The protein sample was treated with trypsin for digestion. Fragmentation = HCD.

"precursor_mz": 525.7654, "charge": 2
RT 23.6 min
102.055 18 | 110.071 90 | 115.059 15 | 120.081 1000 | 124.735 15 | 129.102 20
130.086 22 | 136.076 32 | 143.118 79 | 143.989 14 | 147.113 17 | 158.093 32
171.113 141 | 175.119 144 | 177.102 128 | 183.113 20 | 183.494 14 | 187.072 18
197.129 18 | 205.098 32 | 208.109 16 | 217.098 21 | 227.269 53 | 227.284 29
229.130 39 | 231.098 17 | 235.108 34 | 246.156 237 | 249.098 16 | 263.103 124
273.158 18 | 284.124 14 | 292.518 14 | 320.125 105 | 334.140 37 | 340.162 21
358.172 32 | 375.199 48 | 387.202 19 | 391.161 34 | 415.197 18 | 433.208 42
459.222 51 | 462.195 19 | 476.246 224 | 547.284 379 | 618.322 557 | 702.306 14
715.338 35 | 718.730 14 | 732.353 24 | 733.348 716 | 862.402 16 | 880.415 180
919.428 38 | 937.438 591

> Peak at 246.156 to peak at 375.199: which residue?
The gap amounts to 129.043; the matching residue is glutamate (E) at residue mass 129.043.

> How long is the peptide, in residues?
Number of residues: 10.

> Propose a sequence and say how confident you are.
LGFDAATEAR 0.99

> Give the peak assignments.
| m/z | ion |
|---|---|
| 102.055 | immonium E |
| 120.081 | immonium F |
| 143.118 | a2 |
| 158.093 | y1-NH3 |
| 171.113 | b2 |
| 175.119 | y1 |
| 177.102 | GF-CO internal |
| 187.072 | DA internal |
| 205.098 | GF internal |
| 229.130 | y2-NH3 |
| 231.098 | TE internal |
| 235.108 | FD-CO internal |
| 246.156 | y2 |
| 263.103 | FD internal |
| 320.125 | GFD internal |
| 334.140 | FDA internal |
| 358.172 | y3-NH3 |
| 375.199 | y3 |
| 391.161 | GFDA internal |
| 415.197 | b4-H2O |
| 433.208 | b4 |
| 459.222 | y4-NH3 |
| 476.246 | y4 |
| 547.284 | y5 |
| 618.322 | y6 |
| 715.338 | y7-H2O |
| 733.348 | y7 |
| 862.402 | y8-H2O |
| 880.415 | y8 |
| 919.428 | y9-H2O |
| 937.438 | y9 |

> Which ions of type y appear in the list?
y1, y2, y3, y4, y5, y6, y7, y8 and y9.